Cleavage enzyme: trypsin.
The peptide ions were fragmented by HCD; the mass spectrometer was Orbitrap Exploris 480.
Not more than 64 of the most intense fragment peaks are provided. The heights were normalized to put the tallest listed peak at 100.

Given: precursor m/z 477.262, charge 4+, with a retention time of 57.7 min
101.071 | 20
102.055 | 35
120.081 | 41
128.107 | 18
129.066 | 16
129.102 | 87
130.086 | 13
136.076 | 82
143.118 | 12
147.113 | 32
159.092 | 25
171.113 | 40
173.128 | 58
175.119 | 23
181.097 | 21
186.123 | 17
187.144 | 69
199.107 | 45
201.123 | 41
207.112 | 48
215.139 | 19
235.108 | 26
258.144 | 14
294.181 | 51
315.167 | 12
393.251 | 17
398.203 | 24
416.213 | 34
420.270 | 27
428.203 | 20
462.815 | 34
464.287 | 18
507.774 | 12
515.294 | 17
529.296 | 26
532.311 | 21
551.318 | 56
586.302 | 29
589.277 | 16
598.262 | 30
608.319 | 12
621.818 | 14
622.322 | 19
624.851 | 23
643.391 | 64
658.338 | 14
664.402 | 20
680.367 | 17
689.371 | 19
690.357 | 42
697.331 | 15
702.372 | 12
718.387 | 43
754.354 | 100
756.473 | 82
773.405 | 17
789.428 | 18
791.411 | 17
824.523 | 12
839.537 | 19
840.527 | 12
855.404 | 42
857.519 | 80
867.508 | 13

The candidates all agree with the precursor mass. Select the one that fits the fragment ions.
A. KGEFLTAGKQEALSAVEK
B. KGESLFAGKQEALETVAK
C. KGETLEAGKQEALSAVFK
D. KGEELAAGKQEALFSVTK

The answer is C. The matched b and y ions number 3 for A, 6 for B, 15 for C and 3 for D.

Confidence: 0.99
Explained peaks:
ion	m/z
immonium Q	101.071
immonium E	102.055
immonium F	120.081
y1-H2O	129.102
y1-NH3	130.086
y1	147.113
b2	186.123
SAV internal	258.144
y2	294.181
b3	315.167
y3	393.251
b4-H2O	398.203
b4	416.213
y4	464.287
b5	529.296
y5	551.318
b11++	586.302
b12++	621.818
b12++ 13C	622.322
y12++	624.851
b6	658.338
y6	664.402
y13-H2O++	680.367
y13++	689.371